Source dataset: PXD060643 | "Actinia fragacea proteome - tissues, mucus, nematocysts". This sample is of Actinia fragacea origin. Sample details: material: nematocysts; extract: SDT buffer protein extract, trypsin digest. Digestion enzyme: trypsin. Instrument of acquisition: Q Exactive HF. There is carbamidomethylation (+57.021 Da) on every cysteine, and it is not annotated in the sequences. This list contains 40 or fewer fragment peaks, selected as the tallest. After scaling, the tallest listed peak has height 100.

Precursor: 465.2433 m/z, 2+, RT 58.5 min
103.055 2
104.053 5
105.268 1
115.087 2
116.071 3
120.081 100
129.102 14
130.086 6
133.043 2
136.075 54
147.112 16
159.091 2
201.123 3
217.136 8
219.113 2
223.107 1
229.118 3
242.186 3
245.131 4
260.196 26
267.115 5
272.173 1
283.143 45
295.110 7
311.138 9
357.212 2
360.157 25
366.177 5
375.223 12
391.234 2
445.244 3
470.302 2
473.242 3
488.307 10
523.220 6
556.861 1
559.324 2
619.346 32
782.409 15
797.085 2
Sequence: FYMVEIK
Confidence in the match: 0.99
Other candidates: nothing close
Elemental formula: C45H68N8O11S
Protein match: RNA-directed RNA polymerase (LOC116292984, A0A6P8HMH6)
Position in protein: 1762-1768
Neutral mass: 928.472 Da
Ions assigned: 104.053: imm. M; 120.081: imm. F; 129.102: y1-18; 130.086: y1-17; 136.075: imm. Y; 147.112: y1; 201.123: internal VE-28; 229.118: internal VE; 242.186: y2-18; 260.196: y2; 267.115: internal YM-28; 283.143: a2; 295.110: internal YM; 311.138: b2; 360.157: internal MVE; 473.242: internal MVEI; 488.307: y4; 523.220: internal YMVE; 619.346: y5; 782.409: y6